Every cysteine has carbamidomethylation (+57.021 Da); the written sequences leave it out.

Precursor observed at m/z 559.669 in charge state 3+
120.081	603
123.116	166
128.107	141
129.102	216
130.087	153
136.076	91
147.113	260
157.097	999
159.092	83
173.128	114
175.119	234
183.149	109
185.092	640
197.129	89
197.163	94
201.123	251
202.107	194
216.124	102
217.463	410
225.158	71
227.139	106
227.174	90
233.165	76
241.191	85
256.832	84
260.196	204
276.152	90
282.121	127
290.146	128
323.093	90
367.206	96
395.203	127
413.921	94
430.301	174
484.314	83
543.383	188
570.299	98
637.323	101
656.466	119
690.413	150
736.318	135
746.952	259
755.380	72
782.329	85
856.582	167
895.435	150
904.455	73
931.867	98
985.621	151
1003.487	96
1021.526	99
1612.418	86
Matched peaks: y1 (147.11) | y2 (260.20) | y4 (430.30) | y5 (543.38) | y6 (656.47) | y8 (856.58) | y9 (985.62) | y13^2 (690.41) | y14^2 (746.95) | b2 (185.09) | b6^2 (290.15) | b10 (1021.53) | y1-H2O (129.10) | y1-NH3 (130.09) | y9-H2O^2 (484.31) | b9-H2O (904.46) | a2 (157.10) | internal-LS-CO (173.13) | internal-LS (201.12) | internal-IL (227.17) | internal-SGH (282.12) | internal-LSGH (395.20)
Peptide: [Delta:H(2)C(2)]-SALSGHLETVILGLLK, probability 80% or none of these, probability 20%
Observed mass: 1675.985 Da

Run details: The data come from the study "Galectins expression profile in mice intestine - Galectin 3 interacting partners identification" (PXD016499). Species: Mus musculus. enzyme=trypsin. The experiment used HCD for fragmentation.